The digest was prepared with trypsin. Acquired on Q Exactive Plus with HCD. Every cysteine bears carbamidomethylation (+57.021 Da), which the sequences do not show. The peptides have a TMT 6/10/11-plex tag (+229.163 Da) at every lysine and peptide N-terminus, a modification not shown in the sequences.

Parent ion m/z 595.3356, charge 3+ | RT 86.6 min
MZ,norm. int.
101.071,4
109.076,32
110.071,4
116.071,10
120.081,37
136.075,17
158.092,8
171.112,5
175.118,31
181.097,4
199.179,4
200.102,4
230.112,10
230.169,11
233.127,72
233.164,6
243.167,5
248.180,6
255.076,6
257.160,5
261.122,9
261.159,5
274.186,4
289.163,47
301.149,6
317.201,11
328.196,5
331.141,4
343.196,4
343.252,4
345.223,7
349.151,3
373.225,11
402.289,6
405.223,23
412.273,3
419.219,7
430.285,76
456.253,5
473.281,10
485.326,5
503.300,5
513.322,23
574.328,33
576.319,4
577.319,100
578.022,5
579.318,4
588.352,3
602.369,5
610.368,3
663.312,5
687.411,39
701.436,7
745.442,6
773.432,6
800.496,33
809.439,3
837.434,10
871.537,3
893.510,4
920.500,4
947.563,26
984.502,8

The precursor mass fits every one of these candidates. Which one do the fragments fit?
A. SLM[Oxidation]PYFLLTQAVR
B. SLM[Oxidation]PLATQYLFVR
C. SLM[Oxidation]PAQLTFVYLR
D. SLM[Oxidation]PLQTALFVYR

Answer: A
Series b and y, matched ions: 13 for A, 5 for B, 4 for C and 4 for D.

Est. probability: 99%
Peak identities: [(577.32, "b3"), (430.29, "b2"), (233.13, "int PY-CO"), (687.41, "y6"), (120.08, "immonium F"), (800.50, "y7"), (574.33, "y5"), (175.12, "y1"), (947.56, "y8"), (513.32, "b3-CH4SO"), (136.08, "immonium Y"), (317.20, "b1"), (230.17, "intact tag"), (230.11, "int TQ"), (837.43, "b5"), (473.28, "y4"), (261.12, "int PY"), (158.09, "y1-NH3"), (984.50, "b6"), (345.22, "y3"), (402.29, "a2"), (301.15, "int TQA"), (233.16, "int FL-CO"), (773.43, "b5-CH4SO"), (328.20, "y3-NH3"), (257.16, "y2-NH3"), (261.16, "int FL"), (456.25, "y4-NH3"), (171.11, "int AV"), (101.07, "immonium Q"), (343.20, "int LTQ"), (274.19, "y2"), (920.50, "b6-CH4SO"), (200.10, "int QA"), (412.27, "b2-H2O"), (809.44, "a5")]